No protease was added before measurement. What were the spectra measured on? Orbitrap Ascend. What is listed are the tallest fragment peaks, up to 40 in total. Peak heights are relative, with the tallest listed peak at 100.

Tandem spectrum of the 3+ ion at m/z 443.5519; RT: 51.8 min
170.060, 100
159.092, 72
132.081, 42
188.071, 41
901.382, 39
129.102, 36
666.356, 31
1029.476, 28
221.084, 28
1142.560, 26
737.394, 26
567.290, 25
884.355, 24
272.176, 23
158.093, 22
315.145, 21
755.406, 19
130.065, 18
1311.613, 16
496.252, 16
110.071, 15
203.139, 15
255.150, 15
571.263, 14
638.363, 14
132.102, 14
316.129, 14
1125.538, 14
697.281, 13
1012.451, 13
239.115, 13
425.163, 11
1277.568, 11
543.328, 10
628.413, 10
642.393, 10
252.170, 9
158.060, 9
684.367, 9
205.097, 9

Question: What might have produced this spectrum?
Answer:
1) WIKDSQTHQW [near certain, 99%]

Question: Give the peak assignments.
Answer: W immonium at 159.092; y7 at 901.382; y8 at 1029.476; y9 at 1142.560; y7-NH3 at 884.355; a2 at 272.176; y2-H2O at 315.145; H immonium at 110.071; y4 at 571.263; y2-NH3 at 316.129; y9-NH3 at 1125.538; y8-NH3 at 1012.451; y1 at 205.097

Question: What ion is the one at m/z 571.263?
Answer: That's y4 at m/z 571.263, in other words the last 4 residues (THQW), charge 1+.

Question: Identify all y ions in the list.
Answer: y1, y4, y7, y8 and y9.

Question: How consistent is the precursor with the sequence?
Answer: Against the calculated m/z of 443.5509, the error is +2.2 ppm.